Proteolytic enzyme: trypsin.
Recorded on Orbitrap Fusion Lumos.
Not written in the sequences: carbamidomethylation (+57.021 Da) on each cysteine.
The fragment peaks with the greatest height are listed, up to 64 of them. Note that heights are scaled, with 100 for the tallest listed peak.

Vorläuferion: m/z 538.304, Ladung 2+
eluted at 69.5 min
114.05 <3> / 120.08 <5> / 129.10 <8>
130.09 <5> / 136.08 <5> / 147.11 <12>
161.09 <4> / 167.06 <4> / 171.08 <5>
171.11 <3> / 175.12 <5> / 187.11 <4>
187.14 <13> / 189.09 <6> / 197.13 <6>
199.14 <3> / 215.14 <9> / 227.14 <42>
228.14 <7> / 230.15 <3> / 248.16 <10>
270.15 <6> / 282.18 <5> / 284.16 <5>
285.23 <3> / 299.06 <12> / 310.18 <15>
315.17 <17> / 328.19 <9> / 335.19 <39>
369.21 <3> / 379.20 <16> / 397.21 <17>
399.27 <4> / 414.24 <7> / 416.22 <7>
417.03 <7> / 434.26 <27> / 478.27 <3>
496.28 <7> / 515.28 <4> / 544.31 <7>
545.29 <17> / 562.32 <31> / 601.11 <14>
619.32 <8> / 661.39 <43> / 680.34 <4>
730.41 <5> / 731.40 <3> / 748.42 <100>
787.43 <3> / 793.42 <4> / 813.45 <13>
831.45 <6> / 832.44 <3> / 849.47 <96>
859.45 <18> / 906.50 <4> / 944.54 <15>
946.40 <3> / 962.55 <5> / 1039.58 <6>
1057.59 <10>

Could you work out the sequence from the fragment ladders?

The neutral mass is 1074.593 Da for the 2+ precursor at m/z 538.304.

Reading the y ions from the C-terminus, with water plus a proton (19.018) as the start:
y1 147.11: +128.09 = K
y2 248.16: +101.05 = T
y3 335.19: +87.03 = S
y4 434.26: +99.07 = V
y5 562.32: +128.06 = Q
y6 661.39: +99.07 = V
y7 748.42: +87.03 = S
y8 849.47: +101.05 = T
y9 962.55: +113.08 = L/I
From the last y ion up to MH+: 113.05 = A with the terminal +42.01

b series, read from the N-terminus, starting from a proton (1.007):
b1 114.05: +113.04 = A with the terminal +42.01
b2 227.14: +113.09 = L/I
b3 328.19: +101.05 = T

The spectrum is assigned to (+42.01)-ALTSVQVSTK, calculated mass 1074.592 Da. The mass differences alone cannot distinguish L from I.

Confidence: 99%
Fragment matches: b1 (114.05); y1-18 (129.10); y1-17 (130.09); y1 (147.11); internal TS-28 (161.09); internal TS-18 (171.08); internal SV (187.11); internal LT-28 (187.14); internal TS (189.09); internal LT-18 (197.13); a2 (199.14); internal LT (215.14); b2 (227.14); internal VQ (228.14); y2-18 (230.15); y2 (248.16); b3-18 (310.18); internal SVQ (315.17); b3 (328.19); y3 (335.19); b4-18 (397.21); internal SVQV (414.24); internal TSVQ (416.22); y4 (434.26); b5-18 (496.28); y5-18 (544.31); y5-17 (545.29); y5 (562.32); y6 (661.39); y7-18 (730.41); y7-17 (731.40); y7 (748.42); y8-17 (832.44); y8 (849.47); y9-18 (944.54); y9 (962.55)